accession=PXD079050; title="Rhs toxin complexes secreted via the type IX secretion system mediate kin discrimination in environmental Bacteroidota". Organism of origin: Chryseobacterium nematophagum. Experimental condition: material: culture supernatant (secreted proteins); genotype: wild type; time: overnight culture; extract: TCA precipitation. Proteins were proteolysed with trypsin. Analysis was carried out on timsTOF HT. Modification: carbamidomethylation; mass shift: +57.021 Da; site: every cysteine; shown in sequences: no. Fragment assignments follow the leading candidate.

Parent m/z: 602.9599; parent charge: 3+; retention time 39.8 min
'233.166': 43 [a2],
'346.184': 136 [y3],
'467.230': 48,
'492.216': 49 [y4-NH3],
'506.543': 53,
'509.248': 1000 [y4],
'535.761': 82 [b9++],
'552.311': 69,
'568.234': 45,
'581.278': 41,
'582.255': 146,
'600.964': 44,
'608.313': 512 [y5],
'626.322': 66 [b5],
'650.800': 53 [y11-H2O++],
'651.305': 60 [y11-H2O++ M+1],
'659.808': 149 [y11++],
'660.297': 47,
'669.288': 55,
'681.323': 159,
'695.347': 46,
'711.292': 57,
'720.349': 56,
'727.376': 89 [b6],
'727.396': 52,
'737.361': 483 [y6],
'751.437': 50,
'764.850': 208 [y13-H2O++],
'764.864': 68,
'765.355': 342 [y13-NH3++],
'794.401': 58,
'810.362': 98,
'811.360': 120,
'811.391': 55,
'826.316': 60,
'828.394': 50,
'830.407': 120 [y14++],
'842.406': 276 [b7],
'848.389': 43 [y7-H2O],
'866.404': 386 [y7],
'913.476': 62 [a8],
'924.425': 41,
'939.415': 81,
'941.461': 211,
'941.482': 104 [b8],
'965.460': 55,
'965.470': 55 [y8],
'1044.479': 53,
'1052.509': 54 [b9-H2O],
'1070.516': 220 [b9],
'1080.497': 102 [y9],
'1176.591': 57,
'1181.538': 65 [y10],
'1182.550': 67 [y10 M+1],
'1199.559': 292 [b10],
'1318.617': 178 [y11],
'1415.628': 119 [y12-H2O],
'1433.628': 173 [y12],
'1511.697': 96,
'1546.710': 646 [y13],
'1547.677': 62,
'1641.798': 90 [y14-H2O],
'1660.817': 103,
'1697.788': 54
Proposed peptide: FIIDHTDVEEVYNGR
How sure: almost certain, 99%
PTMs: none
Chemical formula: C80H119N21O27
Monoisotopic mass: 1805.8584 Da
Mass error: -0.3 ppm
Backbone bonds with an ion: 12 of 14
Source protein: N-acetyltransferase (D1632_15320, A0A3M7LAT5)
Taxon: Chryseobacterium nematophagum
Neutral mass: 1805.858 Da
Order not fixed by the main ion series: N13-R15